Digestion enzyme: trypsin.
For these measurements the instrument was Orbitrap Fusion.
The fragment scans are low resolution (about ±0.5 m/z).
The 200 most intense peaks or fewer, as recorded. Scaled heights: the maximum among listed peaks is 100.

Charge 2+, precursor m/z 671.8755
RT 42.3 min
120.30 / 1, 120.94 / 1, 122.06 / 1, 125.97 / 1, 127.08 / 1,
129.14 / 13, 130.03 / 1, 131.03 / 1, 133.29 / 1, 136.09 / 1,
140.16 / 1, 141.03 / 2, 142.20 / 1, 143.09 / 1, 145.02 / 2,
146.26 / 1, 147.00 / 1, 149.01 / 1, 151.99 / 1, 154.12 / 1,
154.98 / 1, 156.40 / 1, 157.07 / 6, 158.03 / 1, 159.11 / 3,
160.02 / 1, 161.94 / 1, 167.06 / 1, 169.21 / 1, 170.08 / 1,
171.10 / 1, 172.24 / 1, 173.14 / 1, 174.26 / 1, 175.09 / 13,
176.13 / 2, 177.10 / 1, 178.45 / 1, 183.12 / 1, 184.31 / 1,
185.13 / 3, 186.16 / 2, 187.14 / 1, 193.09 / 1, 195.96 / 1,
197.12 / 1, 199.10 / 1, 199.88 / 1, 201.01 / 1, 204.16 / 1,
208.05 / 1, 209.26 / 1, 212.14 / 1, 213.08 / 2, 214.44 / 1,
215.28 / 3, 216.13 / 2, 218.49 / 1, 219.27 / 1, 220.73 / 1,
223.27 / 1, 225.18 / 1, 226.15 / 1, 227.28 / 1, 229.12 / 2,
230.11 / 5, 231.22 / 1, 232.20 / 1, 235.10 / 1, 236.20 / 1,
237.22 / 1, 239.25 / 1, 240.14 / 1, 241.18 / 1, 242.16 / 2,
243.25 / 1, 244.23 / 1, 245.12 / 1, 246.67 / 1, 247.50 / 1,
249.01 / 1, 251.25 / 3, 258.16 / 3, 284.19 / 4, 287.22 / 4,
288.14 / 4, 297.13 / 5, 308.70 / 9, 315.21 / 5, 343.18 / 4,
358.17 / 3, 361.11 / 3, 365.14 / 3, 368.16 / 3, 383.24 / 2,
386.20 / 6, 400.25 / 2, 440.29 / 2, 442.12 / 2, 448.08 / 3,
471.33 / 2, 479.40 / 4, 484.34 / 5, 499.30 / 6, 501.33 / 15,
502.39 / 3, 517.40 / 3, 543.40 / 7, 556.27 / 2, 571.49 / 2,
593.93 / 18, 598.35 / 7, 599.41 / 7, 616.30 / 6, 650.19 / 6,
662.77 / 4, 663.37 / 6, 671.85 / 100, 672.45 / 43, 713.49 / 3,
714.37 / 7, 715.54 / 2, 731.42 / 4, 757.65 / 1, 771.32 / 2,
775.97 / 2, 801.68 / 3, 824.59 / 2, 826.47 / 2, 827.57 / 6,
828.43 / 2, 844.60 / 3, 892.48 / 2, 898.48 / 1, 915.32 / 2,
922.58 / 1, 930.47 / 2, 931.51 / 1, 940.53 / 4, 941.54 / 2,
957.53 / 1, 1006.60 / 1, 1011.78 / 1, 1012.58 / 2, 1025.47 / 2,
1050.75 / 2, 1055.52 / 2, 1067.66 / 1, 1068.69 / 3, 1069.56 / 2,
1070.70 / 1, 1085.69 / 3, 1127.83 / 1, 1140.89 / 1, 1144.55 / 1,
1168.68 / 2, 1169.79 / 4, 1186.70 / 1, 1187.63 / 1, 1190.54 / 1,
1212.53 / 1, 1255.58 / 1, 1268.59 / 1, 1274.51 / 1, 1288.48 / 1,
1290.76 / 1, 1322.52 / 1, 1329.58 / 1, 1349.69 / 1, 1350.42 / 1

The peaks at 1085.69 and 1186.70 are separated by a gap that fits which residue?
gap=101.01; residue=threonine (T); residue mass=101.05

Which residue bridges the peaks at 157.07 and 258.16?
Taking the difference yields 101.09, in agreement with threonine (T), residue mass 101.05.

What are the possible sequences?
{"GVTGALIDDGRLR": "99%"}

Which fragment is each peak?
129.14 [a2+], 157.07 [b2+], 175.09 [y1+], 230.11 [a3+], 258.16 [b3+], 287.22 [a4+], 297.13 [b4-H2O+], 315.21 [b4+], 358.17 [a5+], 368.16 [b5-H2O+], 386.20 [b5+], 471.33 [a6+], 479.40 [y8++], 484.34 [y4-NH3+], 499.30 [b6+], 501.33 [y4+], 502.39 [y4+ 13C], 543.40 [y10++], 593.93 [y11++], 598.35 [y5-H2O+], 616.30 [y5+], 662.77 [precursor-H2O++], 714.37 [y6-NH3+], 715.54 [y6-NH3+ 13C], 731.42 [y6+], 826.47 [y7-H2O+], 844.60 [y7+], 940.53 [y8-NH3+], 941.54 [y8-NH3+ 13C], 957.53 [y8+], 1055.52 [b11+], 1067.66 [y10-H2O+], 1085.69 [y10+], 1168.68 [b12+], 1186.70 [y11+], 1187.63 [y11+ 13C]